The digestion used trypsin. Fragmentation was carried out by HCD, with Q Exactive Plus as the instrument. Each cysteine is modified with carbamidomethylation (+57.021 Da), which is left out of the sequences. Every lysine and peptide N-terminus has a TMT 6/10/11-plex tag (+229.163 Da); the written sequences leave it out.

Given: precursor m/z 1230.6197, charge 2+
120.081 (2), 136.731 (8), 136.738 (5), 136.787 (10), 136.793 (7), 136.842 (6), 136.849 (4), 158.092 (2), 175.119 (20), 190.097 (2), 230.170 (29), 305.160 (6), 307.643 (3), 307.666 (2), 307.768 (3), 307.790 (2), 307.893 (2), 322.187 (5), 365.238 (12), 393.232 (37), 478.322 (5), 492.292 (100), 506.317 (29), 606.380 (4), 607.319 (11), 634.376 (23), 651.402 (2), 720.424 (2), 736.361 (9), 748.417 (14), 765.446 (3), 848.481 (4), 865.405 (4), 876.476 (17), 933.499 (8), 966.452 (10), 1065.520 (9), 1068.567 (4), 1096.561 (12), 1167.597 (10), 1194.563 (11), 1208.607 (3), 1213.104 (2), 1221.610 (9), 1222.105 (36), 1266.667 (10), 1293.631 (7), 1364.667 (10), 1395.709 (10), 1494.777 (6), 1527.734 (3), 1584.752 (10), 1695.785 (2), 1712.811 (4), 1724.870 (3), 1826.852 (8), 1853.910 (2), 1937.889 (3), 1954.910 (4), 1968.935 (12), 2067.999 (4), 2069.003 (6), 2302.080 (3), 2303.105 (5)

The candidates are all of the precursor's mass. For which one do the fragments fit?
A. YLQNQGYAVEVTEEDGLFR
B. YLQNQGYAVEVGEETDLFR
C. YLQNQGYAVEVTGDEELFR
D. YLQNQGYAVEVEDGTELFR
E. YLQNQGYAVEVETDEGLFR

A, peptide YLQNQGYAVEVTEEDGLFR. Ion types: b and y; matched: 31 for A, 24 for B, 25 for C, 24 for D and 28 for E.

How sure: firm
Fragment annotation:
| m/z | ion |
|---|---|
| 120.08 | immonium F |
| 158.09 | y1-NH3 |
| 175.12 | y1 |
| 230.17 | intact tag |
| 305.16 | y2-NH3 |
| 322.19 | y2 |
| 365.24 | a1 |
| 393.23 | b1 |
| 478.32 | a2 |
| 492.29 | y4 |
| 506.32 | b2 |
| 606.38 | a3 |
| 607.32 | y5 |
| 634.38 | b3 |
| 720.42 | a4 |
| 736.36 | y6 |
| 748.42 | b4 |
| 848.48 | a5 |
| 865.41 | y7 |
| 876.48 | b5 |
| 933.50 | b6 |
| 966.45 | y8 |
| 1065.52 | y9 |
| 1068.57 | a7 |
| 1096.56 | b7 |
| 1167.60 | b8 |
| 1194.56 | y10 |
| 1221.61 | precursor-H2O^2+ |
| 1222.11 | precursor-NH3^2+ |
| 1266.67 | b9 |
| 1293.63 | y11 |
| 1364.67 | y12 |
| 1395.71 | b10 |
| 1494.78 | b11 |
| 1527.73 | y13 |
| 1584.75 | y14 |
| 1695.79 | y15-NH3 |
| 1712.81 | y15 |
| 1724.87 | b13 |
| 1826.85 | y16 |
| 1853.91 | b14 |
| 1937.89 | y17-NH3 |
| 1954.91 | y17 |
| 1968.94 | b15 |
| 2068.00 | y18 |
| 2069.00 | y18 M+1 |